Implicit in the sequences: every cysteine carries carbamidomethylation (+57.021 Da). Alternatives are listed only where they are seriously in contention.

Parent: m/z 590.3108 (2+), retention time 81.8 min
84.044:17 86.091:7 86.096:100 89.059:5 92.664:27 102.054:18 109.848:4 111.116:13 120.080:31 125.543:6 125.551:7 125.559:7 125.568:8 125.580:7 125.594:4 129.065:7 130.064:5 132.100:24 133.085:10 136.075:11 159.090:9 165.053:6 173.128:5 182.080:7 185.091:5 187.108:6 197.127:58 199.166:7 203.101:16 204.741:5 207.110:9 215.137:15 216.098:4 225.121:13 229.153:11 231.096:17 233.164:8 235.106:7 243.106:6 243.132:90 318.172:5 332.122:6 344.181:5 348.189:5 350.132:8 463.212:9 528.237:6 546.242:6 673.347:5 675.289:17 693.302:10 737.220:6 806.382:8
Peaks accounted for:
132.10	y1 +I
231.10	b2 +TE
344.18	b3 +L
546.24	b5 +DS
693.30	b6 +F
806.38	b7 +L
243.13	y2-18
675.29	b6-18
203.10	a2
207.11	int(SF-28)
235.11	int(SF)
332.12	int(DSF-18)
348.19	int(SFL)
350.13	int(DSF)
463.21	int(LDSF)
84.04	imm E-18
86.10	imm L/I
102.05	imm E
120.08	imm F
Best match: TELDSFLIEI (99%)
Molecular formula: C54H86N10O19 | Protein match: 6-phosphogluconate dehydrogenase, decarboxylating (PGD, P52209) | Precursor neutral mass: 1178.607 Da

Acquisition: Taxon: Homo sapiens. Sample conditions: material: saliva. enzyme=trypsin. Tandem mass spectra were obtained on Q Exactive by means of HCD fragmentation.